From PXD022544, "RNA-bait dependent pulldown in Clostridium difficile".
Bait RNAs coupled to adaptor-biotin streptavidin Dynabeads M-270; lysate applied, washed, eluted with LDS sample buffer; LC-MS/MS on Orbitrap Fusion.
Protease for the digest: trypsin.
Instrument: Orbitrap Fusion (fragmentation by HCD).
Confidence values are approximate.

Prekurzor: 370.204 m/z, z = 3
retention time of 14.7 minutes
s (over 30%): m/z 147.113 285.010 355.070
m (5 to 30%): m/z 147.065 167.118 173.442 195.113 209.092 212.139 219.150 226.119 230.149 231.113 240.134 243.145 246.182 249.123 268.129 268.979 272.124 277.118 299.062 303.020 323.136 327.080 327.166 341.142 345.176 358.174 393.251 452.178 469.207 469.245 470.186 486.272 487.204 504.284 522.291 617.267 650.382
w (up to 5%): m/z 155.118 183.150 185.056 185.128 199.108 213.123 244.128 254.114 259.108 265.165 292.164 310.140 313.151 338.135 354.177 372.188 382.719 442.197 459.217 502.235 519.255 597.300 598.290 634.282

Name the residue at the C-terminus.
It is lysine (K).

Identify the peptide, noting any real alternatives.
TKDNKEFVK (prob. 99%)

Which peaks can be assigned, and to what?
147.113 = y_1+ | 246.182 = y_2+ | 393.251 = y_3+ | 522.291 = y_4+ | 650.382 = y_5+ | 382.719 = y_6++ | 504.284 = y_8++ | 230.149 = b_2+ | 345.176 = b_3+ | 459.217 = b_4+ | 212.139 = b_2-H2O+ | 213.123 = b_2-NH3+ | 327.166 = b_3-H2O+ | 442.197 = b_4-NH3+ | 354.177 = NKE-H2O internal | 358.174 = KDN internal | 372.188 = NKE internal | 519.255 = NKEF internal

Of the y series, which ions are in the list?
y1, y2, y3, y4, y5, y6 and y8.

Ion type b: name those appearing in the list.
b2, b3 and b4.

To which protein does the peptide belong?
Transcription termination factor Rho (rho, Q180Y6), residues 516 to 524.

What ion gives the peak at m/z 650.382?
The peak at m/z 650.382 is the ion y_5+, which here means the last 5 residues (KEFVK), charge 1+.